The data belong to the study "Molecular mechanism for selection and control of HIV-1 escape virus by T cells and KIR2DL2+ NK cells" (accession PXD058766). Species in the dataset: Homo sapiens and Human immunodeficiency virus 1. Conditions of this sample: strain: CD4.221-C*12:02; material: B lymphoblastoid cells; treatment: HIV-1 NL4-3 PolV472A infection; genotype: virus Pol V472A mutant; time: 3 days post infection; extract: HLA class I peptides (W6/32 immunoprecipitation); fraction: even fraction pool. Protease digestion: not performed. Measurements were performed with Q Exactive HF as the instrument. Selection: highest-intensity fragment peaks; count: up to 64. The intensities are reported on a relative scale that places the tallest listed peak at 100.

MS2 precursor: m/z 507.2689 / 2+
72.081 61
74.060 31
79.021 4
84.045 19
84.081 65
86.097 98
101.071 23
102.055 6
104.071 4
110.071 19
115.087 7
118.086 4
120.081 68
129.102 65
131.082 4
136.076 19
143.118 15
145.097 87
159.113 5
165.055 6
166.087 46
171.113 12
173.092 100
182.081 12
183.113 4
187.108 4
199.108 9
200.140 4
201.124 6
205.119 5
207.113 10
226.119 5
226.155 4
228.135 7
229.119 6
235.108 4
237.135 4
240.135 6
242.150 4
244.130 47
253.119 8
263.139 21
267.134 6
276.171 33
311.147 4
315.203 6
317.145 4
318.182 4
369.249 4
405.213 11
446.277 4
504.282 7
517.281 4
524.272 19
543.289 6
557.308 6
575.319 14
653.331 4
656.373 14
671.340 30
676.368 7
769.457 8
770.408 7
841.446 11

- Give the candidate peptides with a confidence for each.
  1. TAAVFKETF [almost certain]

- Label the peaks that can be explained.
  y1 166.087, y2 267.134, y4 524.272, y5 671.340, y6 770.408, y7 841.446, b2 173.092, b3 244.130, y5-H2O 653.331, b3-H2O 226.119, a1 74.060, a2 145.097, int(AV-CO) 143.118, int(AV) 171.113, int(AAV) 242.150, int(FK) 276.171, int(AVF) 318.182, int(FKE) 405.213, int(AVFK) 446.277, int(VFKE) 504.282, imm. V 72.081, imm. E-H2O 84.045, imm. K-NH3 84.081, imm. E 102.055, imm. F 120.081

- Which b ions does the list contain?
  b2 and b3.

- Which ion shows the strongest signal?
  m/z 173.092 corresponds to b2, i.e. the first 2 residues (TA), charge 1+.